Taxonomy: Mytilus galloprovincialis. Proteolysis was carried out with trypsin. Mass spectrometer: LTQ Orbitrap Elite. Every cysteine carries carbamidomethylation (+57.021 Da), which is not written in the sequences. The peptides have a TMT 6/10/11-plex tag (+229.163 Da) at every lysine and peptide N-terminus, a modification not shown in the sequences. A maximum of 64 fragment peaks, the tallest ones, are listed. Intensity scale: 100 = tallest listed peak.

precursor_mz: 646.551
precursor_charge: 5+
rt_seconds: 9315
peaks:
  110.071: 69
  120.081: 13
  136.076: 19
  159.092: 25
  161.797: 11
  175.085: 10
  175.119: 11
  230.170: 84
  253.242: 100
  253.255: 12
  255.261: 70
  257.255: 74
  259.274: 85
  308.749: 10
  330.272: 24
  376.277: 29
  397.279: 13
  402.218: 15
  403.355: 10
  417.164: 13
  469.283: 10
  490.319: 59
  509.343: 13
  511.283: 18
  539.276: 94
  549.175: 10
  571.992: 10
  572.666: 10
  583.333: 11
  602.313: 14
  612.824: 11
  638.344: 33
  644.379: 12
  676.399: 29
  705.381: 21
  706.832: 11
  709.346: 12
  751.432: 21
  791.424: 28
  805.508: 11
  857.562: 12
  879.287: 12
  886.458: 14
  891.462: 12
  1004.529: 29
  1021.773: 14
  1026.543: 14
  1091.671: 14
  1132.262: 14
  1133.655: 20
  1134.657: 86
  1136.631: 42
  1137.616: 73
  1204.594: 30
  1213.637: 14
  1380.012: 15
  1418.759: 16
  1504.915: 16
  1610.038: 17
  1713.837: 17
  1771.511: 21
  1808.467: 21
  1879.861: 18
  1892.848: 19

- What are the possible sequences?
  DGHVIFQLYDHIKPGCVDWNK [99%]

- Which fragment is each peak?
  H immonium	110.071
F immonium	120.081
Y immonium	136.076
W immonium	159.092
tag ion	230.170
y1	376.277
b2	402.218
y2	490.319
a3	511.283
b3	539.276
b4	638.344
y3	676.399
b5	751.432
y4	791.424
b7	1026.543
y8	1204.594

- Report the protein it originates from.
  Plastin-3 (MGAL_10B016256, A0A8B6C763), residues 414 to 434.